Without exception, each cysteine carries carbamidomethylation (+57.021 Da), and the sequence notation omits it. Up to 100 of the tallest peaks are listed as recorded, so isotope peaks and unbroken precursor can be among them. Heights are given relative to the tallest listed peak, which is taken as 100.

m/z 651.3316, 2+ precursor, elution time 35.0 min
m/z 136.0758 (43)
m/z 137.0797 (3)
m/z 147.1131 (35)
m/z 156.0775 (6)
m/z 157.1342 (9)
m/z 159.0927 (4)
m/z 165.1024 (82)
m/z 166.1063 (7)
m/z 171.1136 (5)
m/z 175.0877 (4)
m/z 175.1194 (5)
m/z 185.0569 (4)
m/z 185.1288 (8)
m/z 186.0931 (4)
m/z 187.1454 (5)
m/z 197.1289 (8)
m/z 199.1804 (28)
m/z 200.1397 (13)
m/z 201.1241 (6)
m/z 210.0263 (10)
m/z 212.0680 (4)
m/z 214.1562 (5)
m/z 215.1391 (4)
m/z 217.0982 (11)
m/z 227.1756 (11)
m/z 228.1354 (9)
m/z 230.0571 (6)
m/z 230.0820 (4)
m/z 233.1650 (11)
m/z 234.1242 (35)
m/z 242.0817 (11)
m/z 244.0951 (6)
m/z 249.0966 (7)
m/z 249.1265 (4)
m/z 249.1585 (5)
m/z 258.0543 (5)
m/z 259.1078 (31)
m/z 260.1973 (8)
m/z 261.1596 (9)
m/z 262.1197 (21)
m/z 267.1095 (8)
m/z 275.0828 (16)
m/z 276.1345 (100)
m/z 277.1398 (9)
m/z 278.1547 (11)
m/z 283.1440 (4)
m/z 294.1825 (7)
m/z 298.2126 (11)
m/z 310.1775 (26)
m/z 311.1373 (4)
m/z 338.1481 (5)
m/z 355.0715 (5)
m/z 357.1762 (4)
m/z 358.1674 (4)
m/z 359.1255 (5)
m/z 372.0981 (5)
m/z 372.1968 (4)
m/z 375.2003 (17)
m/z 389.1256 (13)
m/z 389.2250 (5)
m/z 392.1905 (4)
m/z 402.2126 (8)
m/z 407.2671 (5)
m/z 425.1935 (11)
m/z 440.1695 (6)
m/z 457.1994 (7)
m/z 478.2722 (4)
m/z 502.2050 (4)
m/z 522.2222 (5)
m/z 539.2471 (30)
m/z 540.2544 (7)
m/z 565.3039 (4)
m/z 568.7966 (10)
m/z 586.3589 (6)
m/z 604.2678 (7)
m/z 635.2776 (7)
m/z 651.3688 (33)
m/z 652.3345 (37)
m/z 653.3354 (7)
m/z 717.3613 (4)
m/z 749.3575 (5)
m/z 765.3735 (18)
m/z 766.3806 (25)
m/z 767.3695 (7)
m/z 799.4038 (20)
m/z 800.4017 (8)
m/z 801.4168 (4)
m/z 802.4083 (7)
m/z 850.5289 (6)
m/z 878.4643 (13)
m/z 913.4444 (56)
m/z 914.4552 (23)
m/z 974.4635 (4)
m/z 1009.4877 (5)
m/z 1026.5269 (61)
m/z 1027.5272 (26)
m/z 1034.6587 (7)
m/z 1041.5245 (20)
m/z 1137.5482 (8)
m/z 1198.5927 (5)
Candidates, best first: {"FQIFNINDYK": 0.99}
Modified residues: none; Precursor error: +2.7 ppm; Share of listed intensity explained: 39%; Stretches of unproven order: F1-Q2, N5-I6, N7-D8
Marked peaks:
mz,ion
136.0758,imm(Y)
137.0797,imm(Y) isotope
147.1131,y1
259.1078,b2-NH3
276.1345,b2
277.1398,b2 isotope
310.1775,y2
372.1968,b3-NH3
522.2222,y4-NH3
539.2471,y4
540.2544,y4 isotope
568.7966,y9-H2O²⁺
766.3806,y6
913.4444,y7
914.4552,y7 isotope
1026.5269,y8
1027.5272,y8 isotope
1137.5482,b9-H2O

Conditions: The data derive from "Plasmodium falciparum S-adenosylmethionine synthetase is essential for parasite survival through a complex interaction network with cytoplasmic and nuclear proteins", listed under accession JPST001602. Sample details: organism: Plasmodium falciparum; strain: NF54; extract: streptavidin pull-down of biotinylated proteins; method: nanoLC-MS/MS Orbitrap Exploris 480 DDA positive mode. Digest: trypsin. Fragmented by HCD.